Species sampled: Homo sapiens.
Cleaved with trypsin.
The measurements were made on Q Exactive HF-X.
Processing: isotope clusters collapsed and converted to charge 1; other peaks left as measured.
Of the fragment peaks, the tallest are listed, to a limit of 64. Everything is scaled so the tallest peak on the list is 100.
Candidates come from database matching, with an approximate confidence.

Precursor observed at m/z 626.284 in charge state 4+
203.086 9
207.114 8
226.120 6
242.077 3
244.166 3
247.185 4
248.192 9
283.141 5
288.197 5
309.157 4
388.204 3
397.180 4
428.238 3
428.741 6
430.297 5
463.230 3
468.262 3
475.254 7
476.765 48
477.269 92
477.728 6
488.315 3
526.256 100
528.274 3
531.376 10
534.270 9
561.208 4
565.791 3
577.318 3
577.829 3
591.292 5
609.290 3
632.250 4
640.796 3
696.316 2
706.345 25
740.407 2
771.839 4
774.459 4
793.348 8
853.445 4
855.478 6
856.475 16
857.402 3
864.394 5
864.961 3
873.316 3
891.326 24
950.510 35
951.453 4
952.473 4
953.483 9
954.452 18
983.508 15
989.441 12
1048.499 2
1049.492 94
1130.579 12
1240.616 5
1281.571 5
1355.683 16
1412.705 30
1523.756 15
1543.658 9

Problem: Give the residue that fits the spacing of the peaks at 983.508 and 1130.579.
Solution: A difference of 147.071 is observed; it matches phenylalanine (F), residue mass 147.068.

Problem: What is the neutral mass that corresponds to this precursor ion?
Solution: With 1.00728 as the proton mass, (m/z − 1.00728) × 4 = 2501.107 Da.

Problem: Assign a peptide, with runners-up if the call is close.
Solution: APAS(ph)PGAGSDAQGPQFGWDHSLHK(+4)
Estimated probability: 0.99

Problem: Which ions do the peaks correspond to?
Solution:
1412.705: y12
891.326: b10
1355.683: y11
983.508: y8
1523.756: y13-NH3
1130.579: y9
534.270: b7-H3PO4
793.348: b10-H3PO4
226.120: internal-PGA
864.394: b11-H3PO4
283.141: internal-QGP
1240.616: y10-H2O
288.197: y2
591.292: b8-H3PO4
632.250: b7
309.157: b4-H3PO4
561.208: b6
463.230: b6-H3PO4
488.315: y4
873.316: b10-H2O
565.791: y9²⁺
1048.499: y20²⁺
740.407: y6

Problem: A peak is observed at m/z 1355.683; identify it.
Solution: The signal at m/z 1355.683 is annotated y11: the last 11 residues (PQFGWDHSLHK), charge 1+.

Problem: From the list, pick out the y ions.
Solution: y2, y4, y6, y8, y9, y11, y12 and y20.

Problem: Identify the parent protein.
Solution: DDB1- and CUL4-associated factor 12 (DCAF12, Q5T6F0), residues 12 to 35.

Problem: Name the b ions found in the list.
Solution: b6, b7 and b10.